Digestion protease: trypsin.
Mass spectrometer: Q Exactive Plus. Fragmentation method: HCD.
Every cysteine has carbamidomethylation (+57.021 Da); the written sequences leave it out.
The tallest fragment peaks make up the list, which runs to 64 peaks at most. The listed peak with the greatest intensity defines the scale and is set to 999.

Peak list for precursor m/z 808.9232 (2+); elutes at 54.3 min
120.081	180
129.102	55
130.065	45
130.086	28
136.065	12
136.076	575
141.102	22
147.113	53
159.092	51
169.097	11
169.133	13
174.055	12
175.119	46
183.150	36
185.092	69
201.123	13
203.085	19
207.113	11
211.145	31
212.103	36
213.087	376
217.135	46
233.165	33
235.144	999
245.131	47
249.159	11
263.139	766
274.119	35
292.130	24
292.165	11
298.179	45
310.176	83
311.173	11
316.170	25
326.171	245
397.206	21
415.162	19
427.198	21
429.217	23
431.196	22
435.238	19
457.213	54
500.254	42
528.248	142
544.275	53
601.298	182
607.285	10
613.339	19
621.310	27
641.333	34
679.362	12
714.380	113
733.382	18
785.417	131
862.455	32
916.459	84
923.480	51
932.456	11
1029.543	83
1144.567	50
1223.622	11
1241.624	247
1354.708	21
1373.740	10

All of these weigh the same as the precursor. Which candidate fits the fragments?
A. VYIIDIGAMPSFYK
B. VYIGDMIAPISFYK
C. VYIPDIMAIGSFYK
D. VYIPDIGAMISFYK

C - VYIPDIMAIGSFYK. The b and y ion matches total 8 for A, 7 for B, 13 for C and 10 for D.

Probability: 99%
Fragment matches: 120.081 (F immonium) | 129.102 (y1-H2O) | 130.086 (y1-NH3) | 136.076 (Y immonium) | 147.113 (y1) | 183.150 (internal IP-CO) | 185.092 (internal PD-CO) | 203.085 (internal MA) | 211.145 (internal IP) | 213.087 (internal PD) | 235.144 (a2) | 245.131 (b2-H2O) | 263.139 (b2) | 274.119 (internal GSF-H2O) | 292.130 (internal GSF) | 292.165 (y2-H2O) | 310.176 (y2) | 316.170 (internal IMA) | 326.171 (internal IPD) | 431.196 (internal DIMA) | 457.213 (internal PDIM) | 528.248 (internal PDIMA) | 544.275 (y4) | 601.298 (y5) | 621.310 (y11 2+) | 641.333 (internal PDIMAI) | 714.380 (y6) | 785.417 (y7) | 916.459 (y8) | 1029.543 (y9) | 1144.567 (y10) | 1223.622 (y11-H2O) | 1241.624 (y11) | 1354.708 (y12)